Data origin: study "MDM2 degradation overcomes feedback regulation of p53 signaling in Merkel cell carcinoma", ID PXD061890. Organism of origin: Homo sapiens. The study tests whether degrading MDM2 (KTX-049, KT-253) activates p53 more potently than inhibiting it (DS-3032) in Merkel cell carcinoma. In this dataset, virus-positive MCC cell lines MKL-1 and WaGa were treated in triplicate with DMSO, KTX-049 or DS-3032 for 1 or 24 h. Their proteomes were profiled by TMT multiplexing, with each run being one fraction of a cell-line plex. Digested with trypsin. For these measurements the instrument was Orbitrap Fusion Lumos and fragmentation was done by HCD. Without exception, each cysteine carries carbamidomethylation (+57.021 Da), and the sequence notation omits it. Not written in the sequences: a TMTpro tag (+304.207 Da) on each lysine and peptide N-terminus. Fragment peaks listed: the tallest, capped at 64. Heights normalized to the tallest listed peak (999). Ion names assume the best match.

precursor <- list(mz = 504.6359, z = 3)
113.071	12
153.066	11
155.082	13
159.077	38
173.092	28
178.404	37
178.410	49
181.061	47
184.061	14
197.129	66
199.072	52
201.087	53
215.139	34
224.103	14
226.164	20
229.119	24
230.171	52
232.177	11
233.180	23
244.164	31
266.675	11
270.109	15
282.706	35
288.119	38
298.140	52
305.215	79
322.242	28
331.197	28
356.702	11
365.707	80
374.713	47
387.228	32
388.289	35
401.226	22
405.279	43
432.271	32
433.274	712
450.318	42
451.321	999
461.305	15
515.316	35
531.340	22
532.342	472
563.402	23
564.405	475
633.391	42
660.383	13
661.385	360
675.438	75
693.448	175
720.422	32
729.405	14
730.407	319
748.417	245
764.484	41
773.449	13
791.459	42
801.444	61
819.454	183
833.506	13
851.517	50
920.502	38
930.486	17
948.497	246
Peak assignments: y1 +K (451.321); y1²⁺ (226.164); y2 +L (564.405); y2²⁺ (282.706); y3 +E (693.448); y4 +A (764.484); y5 +S (851.517); b1 +Q (433.274); b2 +V (532.342); b3 +E (661.385); b4 +S (748.417); b5 +A (819.454); b6 +E (948.497); y3-H2O (675.438); y5-H2O (833.506); b2-NH3 (515.316); b4-H2O (730.407); b5-H2O (801.444); b6-H2O (930.486); a1 (405.279); a3 (633.391); a4 (720.422); a5 (791.459); a6 (920.502); internal SA (159.077); internal AE-CO (173.092); internal AE (201.087); internal VE (229.119); internal ESA-H2O (270.109); internal ESA (288.119); cleaved tag (305.215)
Sequence: QVESAELK (secure, 99%)
Formula: C54[13C]14H116N12[15N]4O21
Theoretical neutral mass: 1510.8852 Da
Precursor mass error: +0.4 ppm
Explained intensity: 84%
Bonds covered: 7 of 7
Organism: Homo sapiens
Neutral mass: 1510.886 Da
Residues whose order the peaks leave open: none